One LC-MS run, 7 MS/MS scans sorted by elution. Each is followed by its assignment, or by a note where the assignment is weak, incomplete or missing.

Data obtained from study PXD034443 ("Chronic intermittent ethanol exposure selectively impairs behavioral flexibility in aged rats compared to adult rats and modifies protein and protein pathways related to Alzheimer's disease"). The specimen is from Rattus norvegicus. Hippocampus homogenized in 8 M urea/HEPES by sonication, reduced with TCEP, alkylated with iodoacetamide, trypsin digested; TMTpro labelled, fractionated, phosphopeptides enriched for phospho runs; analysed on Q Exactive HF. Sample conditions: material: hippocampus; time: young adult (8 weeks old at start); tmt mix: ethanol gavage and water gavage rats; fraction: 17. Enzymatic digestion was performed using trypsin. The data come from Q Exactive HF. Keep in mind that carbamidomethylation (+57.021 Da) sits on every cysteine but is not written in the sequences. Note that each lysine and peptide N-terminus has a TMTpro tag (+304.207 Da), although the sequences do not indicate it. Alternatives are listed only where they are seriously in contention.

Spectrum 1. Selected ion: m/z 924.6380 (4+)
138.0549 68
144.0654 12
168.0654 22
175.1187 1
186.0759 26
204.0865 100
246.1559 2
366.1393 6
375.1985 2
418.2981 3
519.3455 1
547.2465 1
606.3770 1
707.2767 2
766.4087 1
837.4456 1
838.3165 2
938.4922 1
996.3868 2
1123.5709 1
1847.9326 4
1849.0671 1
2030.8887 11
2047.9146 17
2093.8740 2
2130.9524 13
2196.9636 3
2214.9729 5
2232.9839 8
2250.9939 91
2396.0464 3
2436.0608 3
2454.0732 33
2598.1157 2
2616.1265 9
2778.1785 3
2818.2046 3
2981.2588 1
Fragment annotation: 138.0549 = HexNAc fragment; 144.0654 = HexNAc fragment; 168.0654 = HexNAc-2H2O; 175.1187 = y1; 186.0759 = HexNAc-H2O; 204.0865 = HexNAc; 246.1559 = y2; 366.1393 = HexHexNAc; 375.1985 = y3; 418.2981 = b1; 519.3455 = b2; 547.2465 = y5; 606.3770 = b3; 707.2767 = y6; 766.4087 = b4; 837.4456 = b5; 838.3165 = y7; 938.4922 = b6; 996.3868 = y9; 1123.5709 = b8; 2047.9146 = Y0; 2250.9939 = Y1; 2454.0732 = Y2; 2616.1265 = Y3; 2778.1785 = Y4
Likeliest peptide: LTSCATNASMCGDEAR, glycosylated (about 1648 Da of glycan, composition uncertain)
How sure: probable, 90%
Alternative assignments: n/a

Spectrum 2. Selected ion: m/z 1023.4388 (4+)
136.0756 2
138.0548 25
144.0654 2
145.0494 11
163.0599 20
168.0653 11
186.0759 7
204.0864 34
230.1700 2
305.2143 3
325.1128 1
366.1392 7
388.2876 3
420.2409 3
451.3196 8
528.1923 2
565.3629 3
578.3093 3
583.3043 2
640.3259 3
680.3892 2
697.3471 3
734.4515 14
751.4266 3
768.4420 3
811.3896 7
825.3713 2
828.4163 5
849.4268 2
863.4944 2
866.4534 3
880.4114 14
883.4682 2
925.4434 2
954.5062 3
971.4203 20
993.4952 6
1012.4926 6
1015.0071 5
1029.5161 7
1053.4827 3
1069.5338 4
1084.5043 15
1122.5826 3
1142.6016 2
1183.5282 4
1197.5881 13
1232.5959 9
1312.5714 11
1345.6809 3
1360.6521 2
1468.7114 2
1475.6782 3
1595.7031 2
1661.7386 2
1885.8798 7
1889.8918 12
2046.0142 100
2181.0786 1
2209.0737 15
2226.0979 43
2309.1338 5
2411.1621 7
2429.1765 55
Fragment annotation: 136.0756 = Y immonium; 138.0548 = HexNAc fragment; 144.0654 = HexNAc fragment; 168.0653 = HexNAc-2H2O; 186.0759 = HexNAc-H2O; 204.0864 = HexNAc; 305.2143 = tag ion; 366.1392 = HexHexNAc; 420.2409 = b1; 451.3196 = y1; 528.1923 = Hex2HexNAc; 565.3629 = y2; 583.3043 = b2; 640.3259 = b3; 680.3892 = y3; 697.3471 = b4; 751.4266 = y4; 811.3896 = b5; 849.4268 = y5-NH3; 866.4534 = y5; 971.4203 = b6; 1012.4926 = y6-NH3; 1029.5161 = y6; 1084.5043 = b7; 1142.6016 = y7; 1197.5881 = b8; 1360.6521 = b9; 1475.6782 = b10; 1661.7386 = b12; 2226.0979 = Y0; 2429.1765 = Y1
Likeliest peptide: DYGGNCLIYDADN[Glycan:HexNAc2Hex9]K
How sure: probable, 90%
Alternative assignments: n/a
Formula: C154[13C]14H266N22[15N]4O87S; Explained intensity: 51%; Bond coverage: 13 of 13; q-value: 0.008; Order not shown by the fragments: none

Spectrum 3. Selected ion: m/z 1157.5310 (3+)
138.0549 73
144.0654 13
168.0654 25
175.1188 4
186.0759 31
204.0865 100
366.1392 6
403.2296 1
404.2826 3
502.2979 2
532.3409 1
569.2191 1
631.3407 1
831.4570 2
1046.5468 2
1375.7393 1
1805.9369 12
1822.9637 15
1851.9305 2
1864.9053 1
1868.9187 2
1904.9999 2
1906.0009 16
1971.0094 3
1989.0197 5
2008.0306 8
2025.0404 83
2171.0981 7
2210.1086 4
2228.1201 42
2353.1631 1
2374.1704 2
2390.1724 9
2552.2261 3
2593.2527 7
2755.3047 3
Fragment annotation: no assignments
Likeliest peptide: no reliable match

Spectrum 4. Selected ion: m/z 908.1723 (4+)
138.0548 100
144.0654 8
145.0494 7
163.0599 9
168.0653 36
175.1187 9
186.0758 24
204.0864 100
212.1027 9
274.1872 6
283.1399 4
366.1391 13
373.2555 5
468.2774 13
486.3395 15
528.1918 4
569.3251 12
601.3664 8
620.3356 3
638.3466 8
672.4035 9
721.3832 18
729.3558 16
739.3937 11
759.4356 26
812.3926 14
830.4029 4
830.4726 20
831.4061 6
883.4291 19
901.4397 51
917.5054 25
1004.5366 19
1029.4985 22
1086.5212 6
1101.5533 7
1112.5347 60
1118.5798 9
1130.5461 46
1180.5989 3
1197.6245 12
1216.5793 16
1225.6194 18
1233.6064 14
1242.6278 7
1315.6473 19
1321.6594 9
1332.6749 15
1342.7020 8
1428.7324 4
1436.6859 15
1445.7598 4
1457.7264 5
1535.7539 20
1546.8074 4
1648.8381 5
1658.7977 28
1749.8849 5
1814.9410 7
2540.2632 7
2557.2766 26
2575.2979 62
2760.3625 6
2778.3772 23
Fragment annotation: 138.0548 = HexNAc fragment; 144.0654 = HexNAc fragment; 168.0653 = HexNAc-2H2O; 175.1187 = y1; 186.0758 = HexNAc-H2O; 204.0864 = HexNAc; 274.1872 = y2; 366.1391 = HexHexNAc; 373.2555 = y3; 468.2774 = b1; 486.3395 = y4; 528.1918 = Hex2HexNAc; 569.3251 = b2; 601.3664 = y5; 672.4035 = y6; 729.3558 = b3; 759.4356 = y7; 812.3926 = b4-H2O; 830.4029 = b4; 830.4726 = y8; 883.4291 = b5-H2O; 901.4397 = b5; 917.5054 = y9; 1004.5366 = y10; 1029.4985 = b6; 1101.5533 = y11-NH3; 1112.5347 = b7-H2O; 1118.5798 = y11; 1130.5461 = b7; 1216.5793 = y12-NH3; 1225.6194 = b8-H2O; 1233.6064 = y12; 1315.6473 = y13-NH3; 1332.6749 = y13; 1342.7020 = b9; 1428.7324 = y14-NH3; 1445.7598 = y14; 1457.7264 = b10; 1546.8074 = y15; 1658.7977 = b12; 2575.2979 = Y0; 2778.3772 = Y1
Likeliest peptide: YTCTAQTIVDN[Glycan:HexNAc2Hex4]SSASADLVVR
How sure: probable, 90%
Alternative assignments: n/a
Formula: C142[13C]7H246N30[15N]2O69S; Explained intensity: 82%; Bond coverage: 20 of 20; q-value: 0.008; Protein match: Contactin-1 (Cntn1, Q63198); Order not shown by the fragments: none

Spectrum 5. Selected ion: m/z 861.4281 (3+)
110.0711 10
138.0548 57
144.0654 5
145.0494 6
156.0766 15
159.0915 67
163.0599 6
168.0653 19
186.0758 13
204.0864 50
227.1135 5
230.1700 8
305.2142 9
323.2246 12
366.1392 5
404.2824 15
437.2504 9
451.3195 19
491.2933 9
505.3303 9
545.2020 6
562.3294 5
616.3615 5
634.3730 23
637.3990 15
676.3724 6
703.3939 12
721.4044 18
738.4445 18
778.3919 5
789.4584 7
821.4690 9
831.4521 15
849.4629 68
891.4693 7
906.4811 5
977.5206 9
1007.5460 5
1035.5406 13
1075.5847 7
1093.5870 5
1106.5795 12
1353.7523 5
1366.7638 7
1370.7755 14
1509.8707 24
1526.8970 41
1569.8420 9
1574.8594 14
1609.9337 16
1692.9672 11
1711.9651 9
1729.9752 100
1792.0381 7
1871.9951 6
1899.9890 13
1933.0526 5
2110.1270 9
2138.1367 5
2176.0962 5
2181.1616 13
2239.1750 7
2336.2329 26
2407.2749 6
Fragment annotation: 138.0548 = HexNAc fragment; 144.0654 = HexNAc fragment; 159.0915 = W immonium; 168.0653 = HexNAc-2H2O; 186.0758 = HexNAc-H2O; 204.0864 = HexNAc; 305.2142 = tag ion; 366.1392 = HexHexNAc; 451.3195 = y1; 491.2933 = b1; 562.3294 = b2; 637.3990 = y2; 676.3724 = b3; 738.4445 = y3; 789.4584 = b4; 1526.8970 = Y0; 1729.9752 = Y1; 1933.0526 = Y2
Likeliest peptide: WAN[Glycan:HexNAc2Hex4]ITWK as its M+1 isotope
How sure: probable, 90%
Alternative assignments: n/a
Formula: C101[13C]14H179N15[15N]4O46; Explained intensity: 46%; Bond coverage: 6 of 6; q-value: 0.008; Protein match: Neurofascin (Nfasc, P97685); Order not shown by the fragments: none

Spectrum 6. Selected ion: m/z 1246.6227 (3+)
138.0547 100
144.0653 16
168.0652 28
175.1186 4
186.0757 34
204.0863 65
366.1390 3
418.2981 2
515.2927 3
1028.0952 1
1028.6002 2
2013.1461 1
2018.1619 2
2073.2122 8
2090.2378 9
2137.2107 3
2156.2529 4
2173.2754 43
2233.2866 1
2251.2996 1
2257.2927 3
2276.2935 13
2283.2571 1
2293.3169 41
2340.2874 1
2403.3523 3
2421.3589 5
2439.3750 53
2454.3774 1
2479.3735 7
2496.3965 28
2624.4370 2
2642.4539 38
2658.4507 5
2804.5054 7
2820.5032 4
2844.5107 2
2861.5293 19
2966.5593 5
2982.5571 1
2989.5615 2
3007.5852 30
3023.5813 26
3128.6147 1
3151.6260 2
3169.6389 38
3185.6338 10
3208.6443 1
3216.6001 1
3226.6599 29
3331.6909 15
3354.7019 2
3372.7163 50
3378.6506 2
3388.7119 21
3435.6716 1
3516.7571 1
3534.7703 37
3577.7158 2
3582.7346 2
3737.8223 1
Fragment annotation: no assignments
Likeliest peptide: unassigned

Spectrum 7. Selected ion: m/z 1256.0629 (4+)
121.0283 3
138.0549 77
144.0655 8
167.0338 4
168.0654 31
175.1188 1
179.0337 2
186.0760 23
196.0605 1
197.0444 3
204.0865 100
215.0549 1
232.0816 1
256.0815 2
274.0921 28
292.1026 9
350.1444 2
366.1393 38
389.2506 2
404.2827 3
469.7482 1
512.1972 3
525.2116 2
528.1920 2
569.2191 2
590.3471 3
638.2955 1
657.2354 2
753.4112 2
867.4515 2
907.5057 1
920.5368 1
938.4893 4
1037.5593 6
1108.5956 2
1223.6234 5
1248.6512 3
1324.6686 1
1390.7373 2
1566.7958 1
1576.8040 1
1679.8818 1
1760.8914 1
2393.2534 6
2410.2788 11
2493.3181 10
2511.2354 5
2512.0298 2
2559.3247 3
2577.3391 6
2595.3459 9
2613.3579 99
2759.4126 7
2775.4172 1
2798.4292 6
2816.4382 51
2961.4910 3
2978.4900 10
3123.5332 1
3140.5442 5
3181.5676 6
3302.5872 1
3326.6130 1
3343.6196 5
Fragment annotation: 138.0549 = HexNAc fragment; 144.0655 = HexNAc fragment; 168.0654 = HexNAc-2H2O; 175.1188 = y1; 186.0760 = HexNAc-H2O; 204.0865 = HexNAc; 274.0921 = NeuAc-H2O; 292.1026 = NeuAc; 366.1393 = HexHexNAc; 389.2506 = y3; 404.2827 = b1; 528.1920 = Hex2HexNAc; 590.3471 = b3; 657.2354 = HexHexNAcNeuAc; 753.4112 = b4; 867.4515 = b5; 938.4893 = b6; 1037.5593 = b7; 1108.5956 = b8; 1223.6234 = b9; 1324.6686 = b10; 1566.7958 = b12; 1679.8818 = b13; 2410.2788 = Y0; 2613.3579 = Y1; 2816.4382 = Y2; 2978.4900 = Y3; 3140.5442 = Y4; 3302.5872 = Y5
Likeliest peptide: VGEYNAVADTLEIINDTIR, glycosylated (about 2611 Da of glycan, composition uncertain)
How sure: probable, 90%
Alternative assignments: n/a